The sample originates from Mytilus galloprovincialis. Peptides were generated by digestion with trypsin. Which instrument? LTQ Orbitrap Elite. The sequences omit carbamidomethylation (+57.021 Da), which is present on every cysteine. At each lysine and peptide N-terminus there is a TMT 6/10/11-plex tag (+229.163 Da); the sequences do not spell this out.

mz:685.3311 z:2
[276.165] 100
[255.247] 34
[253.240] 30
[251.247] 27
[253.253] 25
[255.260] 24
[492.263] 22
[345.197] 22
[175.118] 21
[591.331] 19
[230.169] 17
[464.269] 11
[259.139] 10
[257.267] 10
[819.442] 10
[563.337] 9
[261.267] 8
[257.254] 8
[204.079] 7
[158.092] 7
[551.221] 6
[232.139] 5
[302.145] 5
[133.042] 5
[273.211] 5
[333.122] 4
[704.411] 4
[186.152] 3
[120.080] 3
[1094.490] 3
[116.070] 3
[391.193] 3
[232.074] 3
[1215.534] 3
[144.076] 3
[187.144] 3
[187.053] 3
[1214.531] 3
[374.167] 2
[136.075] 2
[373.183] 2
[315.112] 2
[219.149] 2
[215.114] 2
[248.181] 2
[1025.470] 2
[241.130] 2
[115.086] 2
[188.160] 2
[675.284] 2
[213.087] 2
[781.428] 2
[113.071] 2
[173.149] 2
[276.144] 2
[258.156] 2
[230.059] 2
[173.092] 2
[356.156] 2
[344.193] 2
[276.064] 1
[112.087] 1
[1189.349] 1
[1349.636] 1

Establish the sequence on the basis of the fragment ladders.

In neutral form, the 2+ precursor at m/z 685.3311 has a mass of 1368.648 Da.

From a start of water plus a proton (19.018), the y ions read from the C-terminal end:
y1 175.118: +156.100 = R
y2 276.165: +101.047 = T
y3 391.193: +115.028 = perhaps D
y4 551.221: +160.028 = C(+57.02)
y(n) 1025.470: +474.249 = a stretch of undetermined residues
From the end of the y ladder to the whole peptide (MH+): 344.18 = D with the terminal +229.16

Beginning at a proton (1.007), read the b ions from the N-terminus:
b1 345.197: +344.190 = D with the terminal +229.16
b2 492.263: +147.066 = F
b3 591.331: +99.068 = V
b4 704.411: +113.080 = L/I
b5 819.442: +115.031 = D
b7 1094.490: +275.048 = a gap consistent with C(+57.02) + D
Step from the last b ion to MH+ less water: 257.15 = a gap consistent with R + T

That gives DFVLDC<115.028>TR; these steps do not settle the rest. L stands for leucine or isoleucine, which have the same mass.

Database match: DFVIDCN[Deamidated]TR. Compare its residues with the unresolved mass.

Gap 115.028 -> N[Deamidated] (115.027)
The peptide's calculated mass is 1368.655 Da.

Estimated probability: 0.99
Peak assignments: 112.09 imm. R-NH3 | 120.08 imm. F | 133.04 imm. C(cam) | 158.09 y1-NH3 | 175.12 y1 | 230.17 intact tag | 258.16 y2-H2O | 259.14 y2-NH3 | 276.06 internal-DC | 276.17 y2 | 345.20 b1 | 373.18 y3-H2O | 374.17 y3-NH3 | 391.19 y3 | 464.27 a2 | 492.26 b2 | 551.22 y4 | 563.34 a3 | 591.33 b3 | 704.41 b4 | 819.44 b5 | 1025.47 y8 | 1094.49 b7